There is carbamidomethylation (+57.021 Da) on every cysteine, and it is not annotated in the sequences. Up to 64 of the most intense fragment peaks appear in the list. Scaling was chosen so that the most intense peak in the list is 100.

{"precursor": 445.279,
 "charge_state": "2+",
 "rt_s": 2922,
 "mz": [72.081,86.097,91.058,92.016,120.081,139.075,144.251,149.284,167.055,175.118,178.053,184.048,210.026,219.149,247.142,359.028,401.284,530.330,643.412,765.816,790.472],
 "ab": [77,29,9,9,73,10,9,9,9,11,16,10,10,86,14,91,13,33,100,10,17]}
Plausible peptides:
1. VFLELLR	firm
Modified residues: none
Chemical formula: C43H72N10O10
Monoisotopic mass: 888.5433 Da
Explained intensity: 70%
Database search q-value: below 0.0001
From protein: Adenosylhomocysteinase (ahcY, A0A9R0UD78)
Protein's organism: Amycolatopsis mediterranei
Observed mass: 888.543 Da
Residues whose order the peaks leave open: none
Identified fragments: 175.12 = y(1) +R, 401.28 = y(3) +LL, 530.33 = y(4) +E, 643.41 = y(5) +L, 790.47 = y(6) +F, 247.14 = b(2) +VF, 219.15 = a(2), 72.08 = V immonium, 86.10 = L/I immonium, 120.08 = F immonium

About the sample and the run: The sample was taken from Amycolatopsis mediterranei S699. Sample details: material: cells. For digestion, trypsin was used. Analysis was carried out on Q Exactive.